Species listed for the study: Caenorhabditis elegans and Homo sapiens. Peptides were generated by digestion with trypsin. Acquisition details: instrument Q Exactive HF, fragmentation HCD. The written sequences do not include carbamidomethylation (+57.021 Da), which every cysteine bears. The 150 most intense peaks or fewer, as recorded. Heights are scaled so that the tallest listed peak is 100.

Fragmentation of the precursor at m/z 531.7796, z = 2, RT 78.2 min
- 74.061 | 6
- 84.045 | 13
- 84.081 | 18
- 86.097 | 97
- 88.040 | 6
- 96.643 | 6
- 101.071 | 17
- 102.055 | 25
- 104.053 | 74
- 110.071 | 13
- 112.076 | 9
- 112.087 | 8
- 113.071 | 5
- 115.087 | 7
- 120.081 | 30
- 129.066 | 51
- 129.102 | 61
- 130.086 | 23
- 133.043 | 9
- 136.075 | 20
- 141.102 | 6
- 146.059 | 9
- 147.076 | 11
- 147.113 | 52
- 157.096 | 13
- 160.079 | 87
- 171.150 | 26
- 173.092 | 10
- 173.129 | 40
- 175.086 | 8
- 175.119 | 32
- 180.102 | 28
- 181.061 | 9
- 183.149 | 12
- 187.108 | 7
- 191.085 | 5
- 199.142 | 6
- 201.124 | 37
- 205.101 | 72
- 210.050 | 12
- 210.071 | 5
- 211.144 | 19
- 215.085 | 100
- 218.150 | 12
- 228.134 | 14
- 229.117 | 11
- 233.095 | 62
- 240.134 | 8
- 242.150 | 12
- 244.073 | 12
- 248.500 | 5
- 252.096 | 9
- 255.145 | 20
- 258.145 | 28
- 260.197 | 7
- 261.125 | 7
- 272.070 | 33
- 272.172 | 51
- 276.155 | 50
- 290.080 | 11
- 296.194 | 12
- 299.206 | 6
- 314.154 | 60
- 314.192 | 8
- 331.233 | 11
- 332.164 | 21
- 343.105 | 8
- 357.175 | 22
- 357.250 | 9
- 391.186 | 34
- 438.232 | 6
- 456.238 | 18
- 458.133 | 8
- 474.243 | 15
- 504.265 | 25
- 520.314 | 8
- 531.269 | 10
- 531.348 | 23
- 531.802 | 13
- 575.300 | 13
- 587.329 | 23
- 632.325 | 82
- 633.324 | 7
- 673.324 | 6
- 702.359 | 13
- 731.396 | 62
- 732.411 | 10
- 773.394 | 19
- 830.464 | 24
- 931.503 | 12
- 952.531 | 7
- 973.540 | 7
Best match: MTVVGALDEK - secure, 99%
Precursor mass error: +1.8 ppm
Matched intensity: 62%
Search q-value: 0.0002
From protein: RNA-binding protein RO60 (rop-1, Q27274)
Protein positions: 394-403
Residues whose order the peaks leave open: none
Peak assignments: y1 +K at 147.113, y2 +E at 276.155, y3 +D at 391.186, y4 +L at 504.265, y5 +A at 575.300, y6 +G at 632.325, y7 +V at 731.396, y8 +V at 830.464, y9 +T at 931.503, b2 +MT at 233.095, b3 +V at 332.164, y1-H2O at 129.102, y1-NH3 at 130.086, y2-H2O at 258.145, b2-H2O at 215.085, b3-H2O at 314.154, a2 at 205.101, int. GA-CO at 101.071, int. GA at 129.066, int. VG at 157.096, int. VV-CO at 171.150, int. TV-CO at 173.129, int. VV at 199.142, int. TV at 201.124, int. VGA at 228.134, int. LD at 229.117, int. GAL at 242.150, int. GALD at 357.175, imm. T at 74.061, imm. E-H2O at 84.045, imm. K-NH3 at 84.081, imm. L/I at 86.097, imm. D at 88.040, imm. E at 102.055, imm. M at 104.053, y6 isotope at 633.324